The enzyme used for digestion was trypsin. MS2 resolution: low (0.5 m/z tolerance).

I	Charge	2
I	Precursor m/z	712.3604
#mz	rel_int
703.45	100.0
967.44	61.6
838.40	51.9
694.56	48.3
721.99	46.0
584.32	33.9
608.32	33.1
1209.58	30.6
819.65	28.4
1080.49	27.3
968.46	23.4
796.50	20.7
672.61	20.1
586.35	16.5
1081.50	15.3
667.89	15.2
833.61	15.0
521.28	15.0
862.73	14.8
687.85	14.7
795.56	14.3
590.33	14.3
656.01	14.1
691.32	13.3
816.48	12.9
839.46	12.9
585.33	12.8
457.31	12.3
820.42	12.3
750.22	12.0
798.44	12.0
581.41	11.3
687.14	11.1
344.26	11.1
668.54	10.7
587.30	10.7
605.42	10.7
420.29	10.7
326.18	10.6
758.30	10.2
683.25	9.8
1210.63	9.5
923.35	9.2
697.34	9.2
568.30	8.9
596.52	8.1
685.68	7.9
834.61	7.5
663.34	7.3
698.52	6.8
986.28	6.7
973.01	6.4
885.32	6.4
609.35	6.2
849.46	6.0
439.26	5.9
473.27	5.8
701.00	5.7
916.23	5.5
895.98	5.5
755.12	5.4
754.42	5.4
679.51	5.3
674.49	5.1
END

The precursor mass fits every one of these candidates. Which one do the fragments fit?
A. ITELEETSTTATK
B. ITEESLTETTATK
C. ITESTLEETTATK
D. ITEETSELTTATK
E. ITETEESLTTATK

A
Matched b and y fragment ions: 13 for A, 8 for B, 7 for C, 8 for D and 8 for E.

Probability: 0.99
Annotation: 420.29 y4, 521.28 y5 +T, 608.32 y6 +S, 838.40 y8 +ET, 967.44 y9 +E, 1080.49 y10 +L, 1209.58 y11 +E, 605.42 y11(2+), 656.01 y12(2+) +T, 344.26 b3 +ITE, 457.31 b4 +L, 586.35 b5 +E, 816.48 b7 +ET, 590.33 y6-H2O, 691.32 y7-H2O, 326.18 b3-H2O, 439.26 b4-H2O, 568.30 b5-H2O, 697.34 b6-H2O, 798.44 b7-H2O, 885.32 b8-H2O, 703.45 precursor-H2O(2+), 609.35 y6 iso1, 839.46 y8 iso1, 968.46 y9 iso1, 1081.50 y10 iso1, 1210.63 y11 iso1